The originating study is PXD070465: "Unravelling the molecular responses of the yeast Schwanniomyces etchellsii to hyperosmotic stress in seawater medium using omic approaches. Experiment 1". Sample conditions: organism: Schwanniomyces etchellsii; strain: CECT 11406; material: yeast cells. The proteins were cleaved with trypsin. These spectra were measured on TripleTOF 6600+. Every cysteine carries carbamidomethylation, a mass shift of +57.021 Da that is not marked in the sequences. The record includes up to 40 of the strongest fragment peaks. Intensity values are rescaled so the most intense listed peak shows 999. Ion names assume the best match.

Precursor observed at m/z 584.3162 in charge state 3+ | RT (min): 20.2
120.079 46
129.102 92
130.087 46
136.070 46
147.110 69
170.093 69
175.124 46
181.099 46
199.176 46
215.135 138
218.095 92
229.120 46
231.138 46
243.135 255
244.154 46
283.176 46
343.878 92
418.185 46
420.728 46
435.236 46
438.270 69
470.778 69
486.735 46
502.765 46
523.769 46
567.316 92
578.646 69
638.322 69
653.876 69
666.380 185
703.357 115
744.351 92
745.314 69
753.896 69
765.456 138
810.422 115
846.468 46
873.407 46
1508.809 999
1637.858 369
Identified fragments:
438.270: y3 +YKK
567.316: y4 +E
666.380: y5 +V
765.456: y6 +V
653.876: y10^2
1508.809: y12 +SD
1637.858: y13 +E
243.135: b2 +IE
745.314: b6
873.407: b7 +K
129.102: y1-H2O
130.087: y1-NH3
810.422: y13-H2O^2
215.135: a2
578.646: parent-NH3^3
Leading candidate: IESDWNKLVVEYKK [99%]
Mods: none | Calculated monoisotopic mass: 1749.9301 Da | Precursor mass error: -1.9 ppm | Share of listed intensity explained: 65% | Bonds covered: 9 of 13 | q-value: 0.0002 | Precursor neutral mass: 1749.927 Da